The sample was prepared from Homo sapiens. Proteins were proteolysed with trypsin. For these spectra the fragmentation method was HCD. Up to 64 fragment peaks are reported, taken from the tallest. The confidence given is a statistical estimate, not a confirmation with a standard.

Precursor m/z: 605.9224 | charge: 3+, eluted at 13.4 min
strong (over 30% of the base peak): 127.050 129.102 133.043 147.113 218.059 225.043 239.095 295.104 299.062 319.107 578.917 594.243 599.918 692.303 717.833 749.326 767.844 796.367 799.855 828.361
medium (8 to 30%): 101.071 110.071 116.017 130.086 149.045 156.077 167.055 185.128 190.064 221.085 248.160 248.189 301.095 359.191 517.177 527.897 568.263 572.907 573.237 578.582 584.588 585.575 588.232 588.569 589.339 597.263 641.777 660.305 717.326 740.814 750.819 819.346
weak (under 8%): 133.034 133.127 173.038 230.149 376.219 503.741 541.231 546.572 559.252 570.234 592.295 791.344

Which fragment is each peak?
y1	147.11
y2	248.16
y3	376.22
y5	592.30
y8++	503.74
y9++	568.26
y10++	641.78
y11++	692.30
y12++	749.33
y13++	799.86
y14++	828.36
b2	218.06
b3	319.11
y1-H2O	129.10
y1-NH3	130.09
y2-H2O	230.15
y3-NH3	359.19
y9-H2O++	559.25
y11-CH4SO++	660.31
y12-CH4SO++	717.33
y12-NH3++	740.81
y13-NH3++	791.34
y14-CH4SO++	796.37
y14-H2O++	819.35
b3-H2O	301.10
b5-NH3	517.18
a1	133.04
a2	190.06
precursor-CH4SO+++	584.59
precursor-H2O+++	599.92
Imm-Q	101.07
y12-CH4SO++ 13C	717.83

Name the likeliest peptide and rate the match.
C[+57.0215]GTNTM[+15.9949]EREESEQTK (0.99)